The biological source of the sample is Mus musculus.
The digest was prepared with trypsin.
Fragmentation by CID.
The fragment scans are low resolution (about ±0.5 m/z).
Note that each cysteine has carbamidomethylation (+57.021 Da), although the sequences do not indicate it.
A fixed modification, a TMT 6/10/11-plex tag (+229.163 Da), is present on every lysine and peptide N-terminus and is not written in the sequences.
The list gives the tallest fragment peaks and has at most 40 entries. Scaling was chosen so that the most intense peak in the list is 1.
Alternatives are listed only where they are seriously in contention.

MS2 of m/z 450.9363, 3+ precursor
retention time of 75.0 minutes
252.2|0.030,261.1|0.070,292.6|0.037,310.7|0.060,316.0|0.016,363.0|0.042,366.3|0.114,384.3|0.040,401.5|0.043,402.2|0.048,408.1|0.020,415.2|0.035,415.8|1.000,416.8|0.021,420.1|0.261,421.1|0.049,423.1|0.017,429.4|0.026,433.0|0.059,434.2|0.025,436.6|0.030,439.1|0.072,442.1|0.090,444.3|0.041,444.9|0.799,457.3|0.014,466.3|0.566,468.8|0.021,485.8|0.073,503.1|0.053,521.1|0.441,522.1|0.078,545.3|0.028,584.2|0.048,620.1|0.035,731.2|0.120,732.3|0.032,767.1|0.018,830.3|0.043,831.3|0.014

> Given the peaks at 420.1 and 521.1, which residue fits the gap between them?
Observed 101.0, residue mass 101.0, matched to threonine (T).

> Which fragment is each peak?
[(363.0, "y3"), (420.1, "y4"), (521.1, "y5"), (261.1, "y5(2+)"), (620.1, "y6"), (310.7, "y6(2+)"), (584.2, "b3"), (731.2, "b4"), (366.3, "b4(2+)"), (830.3, "b5"), (415.8, "b5(2+)"), (466.3, "b6(2+)"), (545.3, "b8(2+)"), (444.9, "prec-18(3+)"), (421.1, "y4+i"), (522.1, "y5+i"), (732.3, "b4+i"), (831.3, "b5+i")]

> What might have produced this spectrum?
LLQFVTGTSR
How sure: fairly high
Competing matches: none found

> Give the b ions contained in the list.
b3, b4, b5, b6 and b8.